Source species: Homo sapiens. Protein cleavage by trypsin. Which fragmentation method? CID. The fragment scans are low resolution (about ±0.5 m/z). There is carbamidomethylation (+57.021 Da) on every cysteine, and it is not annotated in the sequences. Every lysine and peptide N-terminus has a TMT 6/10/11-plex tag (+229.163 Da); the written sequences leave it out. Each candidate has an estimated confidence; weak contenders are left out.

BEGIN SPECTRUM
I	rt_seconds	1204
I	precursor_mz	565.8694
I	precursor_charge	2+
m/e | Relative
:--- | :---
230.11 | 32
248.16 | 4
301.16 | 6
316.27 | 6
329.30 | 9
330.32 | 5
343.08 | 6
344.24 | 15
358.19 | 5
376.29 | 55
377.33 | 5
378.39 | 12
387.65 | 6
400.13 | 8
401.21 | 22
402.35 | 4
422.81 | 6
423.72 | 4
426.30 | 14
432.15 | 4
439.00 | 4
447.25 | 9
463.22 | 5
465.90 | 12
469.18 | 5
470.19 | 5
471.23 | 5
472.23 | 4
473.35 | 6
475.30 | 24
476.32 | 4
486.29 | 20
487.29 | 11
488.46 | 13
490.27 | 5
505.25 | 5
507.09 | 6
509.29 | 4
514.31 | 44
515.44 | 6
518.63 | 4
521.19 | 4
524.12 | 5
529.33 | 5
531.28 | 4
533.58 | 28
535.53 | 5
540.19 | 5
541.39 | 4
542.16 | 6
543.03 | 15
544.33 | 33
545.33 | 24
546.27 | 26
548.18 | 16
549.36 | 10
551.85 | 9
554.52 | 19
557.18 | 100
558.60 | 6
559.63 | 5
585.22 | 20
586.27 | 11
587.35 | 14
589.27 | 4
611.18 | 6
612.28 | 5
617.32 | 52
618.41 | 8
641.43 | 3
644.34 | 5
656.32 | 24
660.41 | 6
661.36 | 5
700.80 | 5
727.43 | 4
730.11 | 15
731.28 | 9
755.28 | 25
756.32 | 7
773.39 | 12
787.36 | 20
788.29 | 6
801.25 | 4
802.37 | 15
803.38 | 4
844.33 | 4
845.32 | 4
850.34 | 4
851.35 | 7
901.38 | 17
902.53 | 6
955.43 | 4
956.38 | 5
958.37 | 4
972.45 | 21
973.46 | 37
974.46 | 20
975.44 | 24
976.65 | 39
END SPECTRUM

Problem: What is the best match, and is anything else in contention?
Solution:
1) NGIAAVK [99%]

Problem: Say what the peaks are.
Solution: {"b1+": 344.24, "y1-H2O+": 358.19, "y1+": 376.29, "y1+ isotope": 377.33, "b2+": 401.21, "b2+ isotope": 402.35, "y2+": 475.30, "y2+ isotope": 476.32, "a3+": 486.29, "b3+": 514.31, "b3+ isotope": 515.44, "y3+": 546.27, "p-H2O++": 557.18, "b4+": 585.22, "y4+": 617.32, "y4+ isotope": 618.41, "b5+": 656.32, "b6+": 755.28, "b6+ isotope": 756.32, "y6+": 787.36, "y6+ isotope": 788.29}

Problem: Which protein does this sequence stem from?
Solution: Acetyl-CoA carboxylase 1 (ACACA, Q13085), residues 126 to 132 (not unique: other genes encoding it, 1).

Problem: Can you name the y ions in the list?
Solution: y1, y2, y3, y4 and y6.

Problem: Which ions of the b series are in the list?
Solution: b1, b2, b3, b4, b5 and b6.